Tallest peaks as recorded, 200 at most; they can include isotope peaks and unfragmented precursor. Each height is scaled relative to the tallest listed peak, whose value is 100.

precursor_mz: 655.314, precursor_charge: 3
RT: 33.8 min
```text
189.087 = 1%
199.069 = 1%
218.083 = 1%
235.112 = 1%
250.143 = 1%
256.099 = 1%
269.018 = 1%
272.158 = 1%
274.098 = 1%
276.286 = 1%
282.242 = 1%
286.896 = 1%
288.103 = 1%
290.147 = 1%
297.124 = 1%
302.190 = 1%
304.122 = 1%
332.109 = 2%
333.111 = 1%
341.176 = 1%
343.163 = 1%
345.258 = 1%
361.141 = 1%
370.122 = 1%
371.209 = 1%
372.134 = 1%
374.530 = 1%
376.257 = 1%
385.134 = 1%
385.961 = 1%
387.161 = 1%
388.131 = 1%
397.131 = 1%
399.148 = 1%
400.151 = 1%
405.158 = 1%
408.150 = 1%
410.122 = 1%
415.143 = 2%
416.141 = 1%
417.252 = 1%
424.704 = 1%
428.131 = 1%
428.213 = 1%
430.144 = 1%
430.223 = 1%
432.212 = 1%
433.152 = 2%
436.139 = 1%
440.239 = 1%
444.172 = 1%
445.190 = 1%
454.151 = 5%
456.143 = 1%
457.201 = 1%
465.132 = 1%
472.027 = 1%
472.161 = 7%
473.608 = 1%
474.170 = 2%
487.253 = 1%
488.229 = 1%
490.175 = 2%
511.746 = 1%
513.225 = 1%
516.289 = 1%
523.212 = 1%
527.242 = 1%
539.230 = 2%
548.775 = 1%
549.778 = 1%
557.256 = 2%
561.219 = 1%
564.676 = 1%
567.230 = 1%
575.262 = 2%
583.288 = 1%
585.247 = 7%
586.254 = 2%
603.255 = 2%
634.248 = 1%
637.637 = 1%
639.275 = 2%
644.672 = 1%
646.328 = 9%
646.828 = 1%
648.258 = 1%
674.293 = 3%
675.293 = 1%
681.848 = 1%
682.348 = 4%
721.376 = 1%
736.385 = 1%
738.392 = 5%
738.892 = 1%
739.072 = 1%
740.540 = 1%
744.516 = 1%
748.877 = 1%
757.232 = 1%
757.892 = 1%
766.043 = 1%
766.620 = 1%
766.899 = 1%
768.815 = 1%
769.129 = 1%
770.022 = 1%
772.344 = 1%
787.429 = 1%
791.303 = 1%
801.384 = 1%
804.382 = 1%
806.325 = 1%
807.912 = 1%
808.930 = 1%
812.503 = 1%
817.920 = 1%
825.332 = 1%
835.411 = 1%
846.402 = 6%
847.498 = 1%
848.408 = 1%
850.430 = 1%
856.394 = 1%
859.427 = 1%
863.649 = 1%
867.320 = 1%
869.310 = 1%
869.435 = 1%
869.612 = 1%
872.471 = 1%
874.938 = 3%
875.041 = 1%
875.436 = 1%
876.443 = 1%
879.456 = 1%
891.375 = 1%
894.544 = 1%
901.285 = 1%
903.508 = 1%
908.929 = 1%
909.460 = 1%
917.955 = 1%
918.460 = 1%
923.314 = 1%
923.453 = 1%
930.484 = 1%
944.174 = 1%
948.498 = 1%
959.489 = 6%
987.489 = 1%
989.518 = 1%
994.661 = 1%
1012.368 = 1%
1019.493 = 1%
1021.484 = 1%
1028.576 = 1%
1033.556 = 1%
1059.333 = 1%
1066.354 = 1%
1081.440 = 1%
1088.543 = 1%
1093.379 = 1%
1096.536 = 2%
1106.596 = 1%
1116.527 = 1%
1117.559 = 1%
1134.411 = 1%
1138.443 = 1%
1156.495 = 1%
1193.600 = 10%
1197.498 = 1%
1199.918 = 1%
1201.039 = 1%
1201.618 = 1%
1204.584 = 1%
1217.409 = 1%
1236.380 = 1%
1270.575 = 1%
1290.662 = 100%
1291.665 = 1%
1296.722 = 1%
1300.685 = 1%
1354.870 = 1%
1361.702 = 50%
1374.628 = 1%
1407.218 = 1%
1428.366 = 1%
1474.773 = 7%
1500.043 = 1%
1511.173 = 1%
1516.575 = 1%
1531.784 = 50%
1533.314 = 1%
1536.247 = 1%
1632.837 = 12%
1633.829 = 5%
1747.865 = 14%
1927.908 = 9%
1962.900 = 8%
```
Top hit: ESDTGLAPPHLWDIAADR [99%]
Mods: none
Intensity explained: 73%
Bonds covered: 13 of 17
Taxon: Periconia digitata
Precursor neutral mass: 1962.920 Da
Fragment annotation: 290.147 y2 +DR | 432.212 y4 +AA | 846.402 y7 +WDI | 959.489 y8 +L | 1096.536 y9 +H | 548.775 y9²⁺ | 1193.600 y10 +P | 1290.662 y11 +P | 1361.702 y12 +A | 1474.773 y13 +L | 1531.784 y14 +G | 1632.837 y15 +T | 1747.865 y16 +D | 917.955 y17²⁺ +S | 332.109 b3 +ESD | 433.152 b4 +T | 490.175 b5 +G | 603.255 b6 +L | 674.293 b7 +A | 757.892 y14-NH3²⁺ | 807.912 y15-H2O²⁺ | 908.929 y17-H2O²⁺ | 199.069 b2-H2O | 415.143 b4-H2O | 472.161 b5-H2O | 585.247 b6-H2O | 189.087 a2 | 405.158 a4 | 575.262 a6 | 272.158 int. TGL | 333.111 b3 13C | 586.254 b6-H2O 13C | 675.293 b7 13C | 918.460 y17²⁺ 13C | 1291.665 y11 13C | 1633.829 y15 13C

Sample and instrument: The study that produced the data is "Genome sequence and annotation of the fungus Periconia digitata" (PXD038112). The sample under study is from Periconia digitata. Sample details: strain: Y3 (CNCM I-4278); material: mycelium. Protease used: trypsin. Acquisition was done on timsTOF Pro.